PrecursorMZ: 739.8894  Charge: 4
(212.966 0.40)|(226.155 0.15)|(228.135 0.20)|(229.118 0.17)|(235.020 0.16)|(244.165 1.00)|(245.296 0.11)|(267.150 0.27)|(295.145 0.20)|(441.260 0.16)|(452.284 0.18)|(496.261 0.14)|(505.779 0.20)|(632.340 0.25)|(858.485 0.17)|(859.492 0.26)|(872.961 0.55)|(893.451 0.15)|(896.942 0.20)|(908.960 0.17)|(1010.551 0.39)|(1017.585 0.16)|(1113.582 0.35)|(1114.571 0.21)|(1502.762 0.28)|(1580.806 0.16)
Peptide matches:
#1 LPAAVSTLQEMAPGTTFKPVIGDSSVDPK (toss-up, 60%)
Precursor neutral mass: 2955.528 Da
Annotated peaks: y2-H2O 226.155; y2 244.165; b5 452.284; internal PGTTFK 632.340; y17^2+ 872.961; b10 1010.551; y11 1113.582

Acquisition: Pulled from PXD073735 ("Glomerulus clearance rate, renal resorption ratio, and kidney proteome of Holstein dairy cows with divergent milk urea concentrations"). Source species: Bos taurus. Conditions of this sample: strain: German Holstein; material: kidney cortex and medulla; medium: total mixed ration, 15% crude protein. The digestion used trypsin. For these measurements the instrument was Q Exactive HF.